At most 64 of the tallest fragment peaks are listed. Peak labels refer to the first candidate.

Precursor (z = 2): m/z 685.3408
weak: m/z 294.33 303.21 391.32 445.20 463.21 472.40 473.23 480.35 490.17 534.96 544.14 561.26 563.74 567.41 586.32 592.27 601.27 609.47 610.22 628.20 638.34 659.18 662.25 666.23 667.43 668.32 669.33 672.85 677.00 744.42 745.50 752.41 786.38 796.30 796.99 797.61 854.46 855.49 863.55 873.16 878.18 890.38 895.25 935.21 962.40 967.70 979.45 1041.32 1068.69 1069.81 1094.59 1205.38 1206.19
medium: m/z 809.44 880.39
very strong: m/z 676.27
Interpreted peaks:
* 294.33 = y2 +FK
* 480.35 = y4 +SV
* 567.41 = y5 +S
* 638.34 = y6 +A
* 752.41 = y7 +N
* 809.44 = y8 +G
* 880.39 = y9 +A
* 979.45 = y10 +V
* 1094.59 = y11 +D
* 490.17 = b4
* 473.23 = b4-NH3
* 544.14 = b5-NH3
* 786.38 = b8-NH3
* 676.27 = p-H2O++
Ranking: {"QFDVAGNASSVFK": "99%"}
PTMs: none | Elemental formula: C61H92N16O20 | Monoisotopic mass: 1368.6674 Da | Bonds covered: 9 of 12 | Precursor neutral mass: 1368.667 Da | Residues the ladder does not order: Q1-F2, S10-V11, F12-K13

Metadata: The study's record names Bathymodiolus thermophilus and Bathymodiolus azoricus. Conditions of this sample: material: gill tissue. The peptides result from digestion with trypsin. MS2 resolution: low (0.5 m/z tolerance).